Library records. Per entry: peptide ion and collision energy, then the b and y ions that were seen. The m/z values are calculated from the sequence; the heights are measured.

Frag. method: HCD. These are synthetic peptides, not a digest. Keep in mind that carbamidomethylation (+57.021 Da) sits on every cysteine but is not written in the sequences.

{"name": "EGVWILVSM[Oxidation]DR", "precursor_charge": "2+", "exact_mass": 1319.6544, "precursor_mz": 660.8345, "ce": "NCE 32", "mzs": [175.119, 187.071, 286.140, 290.146, 437.181, 472.219, 518.268, 524.213, 585.303, 623.282, 698.387, 736.366, 849.450, 1035.529], "intensities": [10, 22, 22, 3, 6, 22, 1, 38, 13, 49, 4, 100, 43, 27], "annotation": ["y1", "b2", "b3", "y2", "y3", "b4", "y8++", "y4", "b5", "y5", "b6", "y6", "y7", "y8"]}

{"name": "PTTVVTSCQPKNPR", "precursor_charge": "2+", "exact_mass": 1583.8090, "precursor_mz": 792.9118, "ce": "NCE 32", "mzs": [199.108, 272.172, 300.155, 386.215, 399.224, 498.292, 593.803, 611.362, 643.338, 693.862, 739.421, 899.452, 986.484, 1087.531, 1186.600, 1285.668, 1386.716], "intensities": [7, 15, 33, 13, 31, 11, 9, 37, 10, 17, 16, 21, 41, 100, 58, 19, 14], "annotation": ["b2", "y2", "b3", "y3", "b4", "b5", "y10++", "y5", "y11++", "y12++", "y6", "y7", "y8", "y9", "y10", "y11", "y12"]}

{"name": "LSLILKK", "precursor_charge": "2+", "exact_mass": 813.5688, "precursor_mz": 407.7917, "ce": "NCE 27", "mzs": [147.113, 201.123, 275.208, 307.734, 314.207, 351.250, 388.292, 427.292, 501.376, 540.376, 614.460, 701.492], "intensities": [12, 35, 14, 13, 14, 15, 23, 11, 33, 2, 70, 100], "annotation": ["y1", "b2", "y2", "y5++", "b3", "y6++", "y3", "b4", "y4", "b5", "y5", "y6"]}

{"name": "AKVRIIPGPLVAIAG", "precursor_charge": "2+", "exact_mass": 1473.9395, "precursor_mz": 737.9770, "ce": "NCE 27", "mzs": [147.076, 260.160, 331.198, 466.806, 523.348, 572.882, 608.400, 664.942, 681.477, 700.461, 794.477, 835.551, 1045.688, 1144.756, 1215.794], "intensities": [1, 3, 1, 5, 21, 44, 100, 29, 14, 18, 4, 1, 3, 4, 7], "annotation": ["y2", "y3", "y4", "b9++", "b10++", "b11++", "b12++", "b13++", "b6", "b14++", "y9", "b8", "b10", "b11", "b12"]}

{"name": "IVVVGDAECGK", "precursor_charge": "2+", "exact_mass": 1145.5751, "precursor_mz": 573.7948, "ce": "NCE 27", "mzs": [204.134, 213.160, 312.228, 364.165, 411.297, 418.184, 467.719, 493.208, 564.245, 679.272, 736.293, 835.361, 934.430, 1033.498], "intensities": [2, 98, 48, 9, 5, 3, 10, 4, 11, 9, 98, 71, 100, 7], "annotation": ["y2", "b2", "b3", "y3", "b4", "y8++", "y9++", "y4", "y5", "y6", "y7", "y8", "y9", "y10"]}

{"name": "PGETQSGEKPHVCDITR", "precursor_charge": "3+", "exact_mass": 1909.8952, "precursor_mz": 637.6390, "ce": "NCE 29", "mzs": [155.081, 175.119, 284.124, 385.172, 389.251, 450.721, 499.248, 513.230, 563.295, 574.770, 600.262, 624.304, 627.817, 656.327, 664.308, 699.843, 761.833, 763.377, 763.873, 786.326, 814.396, 818.375, 878.918, 900.436, 907.429, 914.421, 997.488, 1125.583], "intensities": [23, 13, 35, 16, 18, 6, 43, 14, 27, 9, 5, 14, 8, 36, 31, 89, 18, 27, 37, 10, 88, 7, 33, 11, 100, 16, 48, 6], "annotation": ["b2", "y1", "b3", "b4", "y3", "y7++", "y8++", "b5", "y9++", "b11++", "b6", "b12++", "y10++", "y11++", "y5", "y12++", "b14++", "y6", "y13++", "b8", "y14++", "b15++", "y15++", "y7", "y16++", "b9", "y8", "y9"]}

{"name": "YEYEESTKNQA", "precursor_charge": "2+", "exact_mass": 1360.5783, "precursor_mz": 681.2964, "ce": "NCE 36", "mzs": [218.114, 293.113, 332.156, 456.177, 460.251, 561.299, 648.331, 777.374, 906.416, 1069.480], "intensities": [3, 100, 6, 7, 15, 7, 9, 7, 8, 8], "annotation": ["y2", "b2", "y3", "b3", "y4", "y5", "y6", "y7", "y8", "y9"]}

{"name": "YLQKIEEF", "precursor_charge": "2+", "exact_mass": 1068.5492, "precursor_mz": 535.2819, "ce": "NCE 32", "mzs": [166.086, 277.155, 295.129, 405.213, 424.171, 646.392, 665.350, 793.409, 904.477, 906.493], "intensities": [100, 33, 8, 15, 5, 7, 30, 46, 18, 11], "annotation": ["y1", "b2", "y2", "b3", "y3", "b5", "y5", "y6", "b7", "y7"]}

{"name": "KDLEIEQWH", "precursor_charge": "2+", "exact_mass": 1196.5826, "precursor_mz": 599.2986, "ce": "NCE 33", "mzs": [156.077, 244.129, 342.156, 357.213, 470.215, 486.256, 712.341, 728.383, 841.384, 856.441, 954.468, 1069.495], "intensities": [100, 7, 14, 4, 4, 3, 4, 2, 2, 2, 2, 3], "annotation": ["y1", "b2", "y2", "b3", "y3", "b4", "y5", "b6", "y6", "b7", "y7", "y8"]}

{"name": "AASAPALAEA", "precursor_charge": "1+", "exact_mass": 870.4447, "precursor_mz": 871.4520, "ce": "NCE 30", "mzs": [143.081, 230.114, 301.151, 398.203, 403.219, 469.241, 571.309, 582.325, 653.362, 782.404], "intensities": [5, 12, 14, 12, 9, 13, 100, 19, 7, 5], "annotation": ["b2", "b3", "b4", "b5", "y4", "b6", "y6", "b7", "b8", "b9"]}

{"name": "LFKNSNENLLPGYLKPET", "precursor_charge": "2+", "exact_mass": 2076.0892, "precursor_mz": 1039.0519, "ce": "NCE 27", "mzs": [249.108, 261.160, 346.161, 389.255, 474.256, 503.298, 587.340, 590.330, 704.373, 745.886, 750.403, 802.428, 807.425, 833.415, 866.475, 904.477, 908.976, 915.001, 947.458, 979.523, 982.510, 1017.562, 1060.542, 1130.646, 1173.626, 1244.688, 1270.679, 1327.700, 1373.731, 1487.774, 1490.764, 1574.806, 1603.848, 1688.849, 1731.943], "intensities": [1, 2, 64, 3, 27, 8, 6, 3, 3, 2, 2, 1, 5, 6, 2, 100, 17, 2, 5, 7, 5, 15, 15, 3, 63, 5, 2, 2, 2, 3, 7, 5, 10, 8, 13], "annotation": ["y2", "b2", "y3", "b3", "y4", "b4", "y5", "b5", "b6", "b13++", "y6", "b14++", "y7", "b7", "b15++", "y8", "y16++", "b16++", "b8", "b17++", "y17++", "y9", "b9", "y10", "b10", "y11", "b11", "b12", "y12", "y13", "b13", "y14", "b14", "y15", "b15"]}

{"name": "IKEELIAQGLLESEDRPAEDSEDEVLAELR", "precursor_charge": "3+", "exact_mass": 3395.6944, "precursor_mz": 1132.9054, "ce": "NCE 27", "mzs": [175.119, 242.186, 288.203, 371.229, 488.283, 500.271, 601.367, 613.356, 700.435, 726.440, 786.873, 797.477, 829.478, 864.924, 912.989, 922.437, 925.535, 944.505, 982.557, 986.958, 1030.474, 1061.555, 1094.996, 1119.068, 1151.538, 1160.579, 1208.080, 1227.106, 1236.590, 1275.606, 1284.619, 1300.620, 1336.138, 1392.680, 1398.675, 1449.222, 1513.744, 1553.842, 1555.257, 1572.739, 1578.265, 1668.869], "intensities": [3, 17, 10, 11, 2, 12, 1, 26, 2, 40, 2, 20, 9, 22, 6, 11, 23, 2, 5, 5, 24, 3, 14, 8, 22, 16, 10, 1, 66, 5, 5, 34, 100, 49, 2, 18, 18, 2, 3, 5, 36, 3], "annotation": ["y1", "b2", "y2", "b3", "y4", "b4", "y5", "b5", "y6", "b6", "y14++", "b7", "y7", "y15++", "b16++", "y16++", "b8", "y8", "b9", "y17++", "y18++", "b19++", "y19++", "b20++", "y20++", "y10", "y21++", "b22++", "y22++", "y11", "b23++", "y23++", "y24++", "y25++", "b25++", "y26++", "y27++", "b14", "b28++", "y14", "y28++", "b15"]}

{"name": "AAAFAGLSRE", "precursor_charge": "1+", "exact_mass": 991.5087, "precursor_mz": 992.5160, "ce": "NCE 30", "mzs": [143.081, 214.119, 304.162, 361.187, 391.194, 489.246, 561.299, 602.330, 632.336, 779.405, 845.463], "intensities": [11, 49, 22, 68, 20, 77, 28, 43, 27, 20, 100], "annotation": ["b2", "b3", "y2", "b4", "y3", "b6", "y5", "b7", "y6", "y7", "b9"]}